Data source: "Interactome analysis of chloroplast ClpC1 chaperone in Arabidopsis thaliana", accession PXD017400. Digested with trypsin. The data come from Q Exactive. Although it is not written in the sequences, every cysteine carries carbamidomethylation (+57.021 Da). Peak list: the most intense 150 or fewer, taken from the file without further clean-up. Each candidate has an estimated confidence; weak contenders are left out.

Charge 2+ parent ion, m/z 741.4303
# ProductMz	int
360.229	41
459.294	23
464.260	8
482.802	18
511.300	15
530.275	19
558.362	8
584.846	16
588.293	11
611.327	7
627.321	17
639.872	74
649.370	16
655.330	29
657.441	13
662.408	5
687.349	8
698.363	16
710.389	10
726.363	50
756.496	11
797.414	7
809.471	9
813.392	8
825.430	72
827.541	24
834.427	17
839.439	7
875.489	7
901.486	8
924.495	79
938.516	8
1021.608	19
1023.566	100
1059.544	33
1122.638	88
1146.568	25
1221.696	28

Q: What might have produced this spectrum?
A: {"ALEFGHAVVVVVNK": 0.99}

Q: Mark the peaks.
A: y3 = 360.23 | y4 = 459.29 | y5 = 558.36 | y6 = 657.44 | y7 = 756.50 | y8 = 827.54 | y9^2+ = 482.80 | y10 = 1021.61 | y11^2+ = 584.85 | y12^2+ = 649.37 | b6 = 655.33 | b7 = 726.36 | b8 = 825.43 | b9 = 924.50 | b10 = 1023.57 | b11 = 1122.64 | b12 = 1221.70 | a7 = 698.36

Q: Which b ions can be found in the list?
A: b6, b7, b8, b9, b10, b11 and b12.

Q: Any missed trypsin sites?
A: Zero missed sites.

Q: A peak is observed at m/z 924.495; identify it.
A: The m/z 924.495 peak is b9, meaning the first 9 residues (ALEFGHAVV), charge 1+.

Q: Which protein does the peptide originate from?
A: Putative elongation factor TypA-like SVR3, chloroplastic (SVR3, F4K410), residues 193 to 206 (not unique: other genes encoding it, 2).